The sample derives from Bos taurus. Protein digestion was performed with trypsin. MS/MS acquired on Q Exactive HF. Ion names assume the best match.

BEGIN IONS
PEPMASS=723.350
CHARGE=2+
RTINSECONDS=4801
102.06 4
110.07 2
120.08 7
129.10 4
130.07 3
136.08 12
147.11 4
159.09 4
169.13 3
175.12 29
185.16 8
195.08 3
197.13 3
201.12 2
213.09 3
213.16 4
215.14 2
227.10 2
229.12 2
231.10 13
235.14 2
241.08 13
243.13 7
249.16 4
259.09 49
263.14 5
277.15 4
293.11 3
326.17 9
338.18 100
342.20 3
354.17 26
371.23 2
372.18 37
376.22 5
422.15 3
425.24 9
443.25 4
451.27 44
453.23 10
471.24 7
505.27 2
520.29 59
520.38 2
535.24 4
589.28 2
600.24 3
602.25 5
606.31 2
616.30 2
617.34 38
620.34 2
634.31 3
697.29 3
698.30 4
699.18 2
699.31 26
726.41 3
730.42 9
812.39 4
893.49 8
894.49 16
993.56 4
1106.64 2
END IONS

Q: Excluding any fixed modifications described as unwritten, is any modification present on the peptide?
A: Yes, specifically trioxidation on C8.

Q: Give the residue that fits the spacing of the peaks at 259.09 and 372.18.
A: A difference of 113.09 is observed; it matches leucine or isoleucine (L/I), residue mass 113.08.

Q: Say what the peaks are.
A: 102.06 -> a(1); 136.08 -> immonium Y; 175.12 -> y(1); 185.16 -> int(LV-CO); 213.16 -> int(LV); 215.14 -> int(EL-CO); 231.10 -> a(2); 235.14 -> int(VY-CO); 241.08 -> b(2)-H2O; 243.13 -> int(EL); 249.16 -> int(YL-CO); 259.09 -> b(2); 263.14 -> int(VY); 277.15 -> int(YL); 338.18 -> y(2); 342.20 -> int(ELV); 354.17 -> b(3)-H2O; 372.18 -> b(3); 376.22 -> int(LVY); 443.25 -> a(4); 451.27 -> y(3); 453.23 -> b(4)-H2O; 471.24 -> b(4); 505.27 -> int(ELVY); 602.25 -> y(4); 616.30 -> b(5)-H2O; 634.31 -> b(5); 699.31 -> y(5)

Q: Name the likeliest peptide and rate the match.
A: EELVYLPC[Trioxidation]IYR
ID confidence: probable, 90%